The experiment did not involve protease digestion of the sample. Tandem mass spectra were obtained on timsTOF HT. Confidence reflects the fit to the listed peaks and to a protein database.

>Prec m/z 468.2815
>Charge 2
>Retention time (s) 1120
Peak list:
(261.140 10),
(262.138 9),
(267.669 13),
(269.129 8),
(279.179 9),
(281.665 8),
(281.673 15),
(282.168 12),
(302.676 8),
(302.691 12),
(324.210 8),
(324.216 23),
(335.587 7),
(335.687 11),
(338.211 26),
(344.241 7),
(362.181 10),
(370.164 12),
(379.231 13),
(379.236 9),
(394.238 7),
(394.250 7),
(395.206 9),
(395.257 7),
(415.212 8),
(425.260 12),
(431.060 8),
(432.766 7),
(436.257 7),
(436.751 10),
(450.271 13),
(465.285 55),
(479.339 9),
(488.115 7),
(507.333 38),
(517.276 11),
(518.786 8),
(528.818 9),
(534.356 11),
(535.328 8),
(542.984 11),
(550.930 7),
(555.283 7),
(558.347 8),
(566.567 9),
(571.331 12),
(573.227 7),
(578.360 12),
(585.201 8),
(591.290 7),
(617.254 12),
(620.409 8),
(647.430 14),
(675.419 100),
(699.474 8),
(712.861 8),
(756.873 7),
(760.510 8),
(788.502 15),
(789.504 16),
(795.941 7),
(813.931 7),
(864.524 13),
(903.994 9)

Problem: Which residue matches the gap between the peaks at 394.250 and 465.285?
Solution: The step is 71.035; alanine (A) has residue mass 71.037 and matches it.

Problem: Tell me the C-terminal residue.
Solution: Glutamate, i.e. E.

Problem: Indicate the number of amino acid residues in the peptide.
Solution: Peptide length = 9 residues.

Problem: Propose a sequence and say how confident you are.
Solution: APKPAPILE (good); APKPAPLLE (speculative)
I/L variants: identical fragment masses.

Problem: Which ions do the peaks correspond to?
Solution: y2 = 261.140; b3-H2O = 279.179; b6(2+) = 281.673; b7(2+) = 338.211; internal PAPI = 379.236; b4 = 394.250; y8(2+) = 432.766; b5 = 465.285; a7 = 647.430; b7 = 675.419; a8 = 760.510; b8 = 788.502; y8 = 864.524

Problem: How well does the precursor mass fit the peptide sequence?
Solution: Calculation gives m/z 468.2817, hence an error of -0.3 ppm.

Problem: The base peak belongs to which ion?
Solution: The signal at m/z 675.419 corresponds to b7, namely the first 7 residues (APKPAPI), charge 1+.

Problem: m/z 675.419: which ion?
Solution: What appears at m/z 675.419 is b7, namely the first 7 residues (APKPAPI), charge 1+.

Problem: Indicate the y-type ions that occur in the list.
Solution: y2 and y8.